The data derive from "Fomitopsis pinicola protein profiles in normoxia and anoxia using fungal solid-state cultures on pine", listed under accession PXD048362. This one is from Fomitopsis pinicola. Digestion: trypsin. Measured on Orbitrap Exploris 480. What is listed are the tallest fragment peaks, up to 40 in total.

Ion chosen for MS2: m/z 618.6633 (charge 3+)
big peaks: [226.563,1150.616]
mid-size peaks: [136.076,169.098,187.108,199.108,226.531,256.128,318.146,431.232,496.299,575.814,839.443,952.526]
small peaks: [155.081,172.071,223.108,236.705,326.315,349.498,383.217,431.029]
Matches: {"VSSPGYIPTIDDILHAR": 0.90}
PTMs: none; Molecular formula: C83H132N22O26; Precursor error: -0.1 ppm; Explained intensity: 58%; Bonds covered: 6 of 16; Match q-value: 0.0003; Source protein: G-protein alpha subunit (FOMPIDRAFT_67446, S8ERB1); Protein positions: 332-348
Annotated peaks: 136.08: imm(Y) | 155.08: int. PG | 169.10: b2-H2O | 187.11: b2 | 199.11: int. PT | 256.13: b3-H2O | 318.15: int. PGY | 383.22: y3 | 431.23: int. PGYI | 496.30: y4 | 575.81: y10++ | 839.44: y7 | 952.53: y8 | 1150.62: y10